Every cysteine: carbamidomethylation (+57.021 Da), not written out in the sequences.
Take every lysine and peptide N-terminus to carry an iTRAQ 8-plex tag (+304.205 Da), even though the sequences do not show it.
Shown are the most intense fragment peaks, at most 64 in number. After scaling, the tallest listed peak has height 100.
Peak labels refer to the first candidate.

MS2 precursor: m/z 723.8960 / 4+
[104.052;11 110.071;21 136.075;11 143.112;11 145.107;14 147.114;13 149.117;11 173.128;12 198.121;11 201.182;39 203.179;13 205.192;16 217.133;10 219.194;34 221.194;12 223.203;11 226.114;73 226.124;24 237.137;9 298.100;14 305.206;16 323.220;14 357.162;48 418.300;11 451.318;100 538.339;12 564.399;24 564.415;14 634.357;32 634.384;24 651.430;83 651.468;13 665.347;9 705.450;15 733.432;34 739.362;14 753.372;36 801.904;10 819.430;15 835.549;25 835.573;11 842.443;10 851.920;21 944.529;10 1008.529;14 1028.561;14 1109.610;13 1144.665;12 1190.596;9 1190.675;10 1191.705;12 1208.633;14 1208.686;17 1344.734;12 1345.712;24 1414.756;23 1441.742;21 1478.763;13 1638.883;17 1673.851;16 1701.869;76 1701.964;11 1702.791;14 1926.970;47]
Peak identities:
451.318 → y1 +K
564.399 → y2 +L
651.430 → y3 +S
835.549 → y5 +IA
1191.705 → y8 +PQM
634.384 → b3 +SLE
733.432 → b4 +V
1008.529 → b7 +M(+15.99)GA
1208.633 → b9 +TV
1345.712 → b10 +H
753.372 → b11^2 +C
801.904 → b12^2 +P
1701.869 → b13 +V
1926.970 → b15 +PQ
705.450 → y4-NH3
944.529 → b7-CH4SO
1441.742 → b11-CH4SO
842.443 → b13-H2O^2
237.137 → internal VH
357.162 → internal CPV
104.052 → imm(M)
110.071 → imm(H)
Proposed sequence: SLEVM(+15.99)GATVHCPVPQMIASLK, very high, 99%
Monoisotopic mass: 2891.5533 Da
Cleavages seen: 13 of 20
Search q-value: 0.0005
Neutral mass: 2891.555 Da
Order not fixed by the main ion series: S1-E3, M5-A7, T8-V9, P14-Q15, I17-A18

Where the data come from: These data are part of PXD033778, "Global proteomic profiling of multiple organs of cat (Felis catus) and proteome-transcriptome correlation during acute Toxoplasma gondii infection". The origin of the sample is Felis catus. Conditions of this sample: time: 7 days post-infection. The proteins had been digested by trypsin. The data come from TripleTOF 5600.